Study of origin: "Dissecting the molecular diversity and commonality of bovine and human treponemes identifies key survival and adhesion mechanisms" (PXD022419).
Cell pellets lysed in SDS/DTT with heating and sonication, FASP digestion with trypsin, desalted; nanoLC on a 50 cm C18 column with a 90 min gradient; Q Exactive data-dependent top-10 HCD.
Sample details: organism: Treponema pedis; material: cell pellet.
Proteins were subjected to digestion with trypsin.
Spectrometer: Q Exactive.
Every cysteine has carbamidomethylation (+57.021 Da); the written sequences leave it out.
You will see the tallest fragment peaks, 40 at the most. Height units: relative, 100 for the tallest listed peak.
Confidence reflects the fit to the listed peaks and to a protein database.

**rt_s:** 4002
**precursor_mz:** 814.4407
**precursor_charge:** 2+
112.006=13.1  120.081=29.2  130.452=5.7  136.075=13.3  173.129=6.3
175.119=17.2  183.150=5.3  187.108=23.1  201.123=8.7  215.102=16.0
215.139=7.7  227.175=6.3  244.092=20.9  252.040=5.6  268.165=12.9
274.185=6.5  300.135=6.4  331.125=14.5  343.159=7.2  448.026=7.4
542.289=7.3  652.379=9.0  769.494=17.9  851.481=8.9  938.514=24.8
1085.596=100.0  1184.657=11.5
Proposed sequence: ISNEVFSSLLYLSR
Conf.: 0.90
Mass error: +3.1 ppm
Intensity explained: 63%
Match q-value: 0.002
Stretches of unproven order: I1-S2, N3-E4, S7-S13
Fragment ions: 120.081 imm. F, 136.075 imm. Y, 173.129 a2, 175.119 y1, 201.123 b2, 227.175 int LL, 244.092 int NE, 331.125 int SNE, 343.159 int NEV, 938.514 y8, 1085.596 y9, 1184.657 y10